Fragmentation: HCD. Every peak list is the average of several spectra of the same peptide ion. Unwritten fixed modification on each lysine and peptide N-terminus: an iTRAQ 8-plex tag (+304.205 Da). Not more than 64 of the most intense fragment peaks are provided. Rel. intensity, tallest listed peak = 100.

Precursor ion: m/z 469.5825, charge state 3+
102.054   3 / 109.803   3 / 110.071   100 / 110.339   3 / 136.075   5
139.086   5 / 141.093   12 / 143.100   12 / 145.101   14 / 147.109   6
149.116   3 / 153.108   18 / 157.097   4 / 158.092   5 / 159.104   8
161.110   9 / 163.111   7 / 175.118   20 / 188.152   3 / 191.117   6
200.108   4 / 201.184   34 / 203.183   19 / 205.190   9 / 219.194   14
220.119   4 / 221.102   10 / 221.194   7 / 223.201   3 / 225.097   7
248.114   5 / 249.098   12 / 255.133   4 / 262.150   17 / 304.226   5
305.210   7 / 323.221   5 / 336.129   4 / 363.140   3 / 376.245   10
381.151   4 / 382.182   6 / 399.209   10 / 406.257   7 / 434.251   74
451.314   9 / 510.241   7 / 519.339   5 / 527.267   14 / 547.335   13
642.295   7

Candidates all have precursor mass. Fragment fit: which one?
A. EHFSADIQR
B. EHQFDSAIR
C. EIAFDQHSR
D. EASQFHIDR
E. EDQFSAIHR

C. b and y ion matches: 2 for A, 2 for B, 8 for C, 2 for D and 2 for E.

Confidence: firm
Peak annotations:
- imm. E, 102.054
- imm. H, 110.071
- y1-NH3, 158.092
- y1, 175.118
- y3^2, 200.108
- int HS, 225.097
- y4-H2O^2, 255.133
- y2, 262.150
- tag ion, 305.210
- int DQH, 381.151
- y3-NH3, 382.182
- y3, 399.209
- a1, 406.257
- b1, 434.251
- y4-NH3, 510.241
- a2, 519.339
- y4, 527.267
- b2, 547.335
- y5, 642.295